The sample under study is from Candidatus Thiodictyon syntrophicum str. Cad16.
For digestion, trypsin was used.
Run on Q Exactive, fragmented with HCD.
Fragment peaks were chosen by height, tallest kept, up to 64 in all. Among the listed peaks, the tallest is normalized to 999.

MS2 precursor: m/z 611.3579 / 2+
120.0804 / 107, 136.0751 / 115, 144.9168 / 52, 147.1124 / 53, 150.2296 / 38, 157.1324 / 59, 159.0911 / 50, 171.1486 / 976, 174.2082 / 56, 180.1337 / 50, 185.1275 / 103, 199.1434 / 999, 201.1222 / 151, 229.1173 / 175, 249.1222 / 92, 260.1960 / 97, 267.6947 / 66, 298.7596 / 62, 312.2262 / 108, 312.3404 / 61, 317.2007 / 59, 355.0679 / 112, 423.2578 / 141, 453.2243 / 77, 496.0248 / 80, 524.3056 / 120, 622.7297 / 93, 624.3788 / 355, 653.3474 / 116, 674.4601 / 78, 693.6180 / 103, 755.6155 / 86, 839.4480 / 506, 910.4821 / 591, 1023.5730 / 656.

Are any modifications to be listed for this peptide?
No, there is none to report.

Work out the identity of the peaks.
147.1124 (y1 +K) | 260.1960 (y2 +L) | 423.2578 (y3 +Y) | 524.3056 (y4 +T) | 653.3474 (y5 +E) | 839.4480 (y7 +SV) | 910.4821 (y8 +A) | 1023.5730 (y9 +I) | 199.1434 (b2 +VV) | 312.2262 (b3 +I) | 171.1486 (a2) | 157.1324 (internal IA-CO) | 185.1275 (internal IA) | 201.1222 (internal VE-CO) | 229.1173 (internal VE) | 136.0751 (imm. Y)

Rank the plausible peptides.
  VVIASVETYLK, probability 0.99

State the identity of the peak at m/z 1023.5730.
For m/z 1023.5730, the assignment is y9: the last 9 residues (IASVETYLK), charge 1+.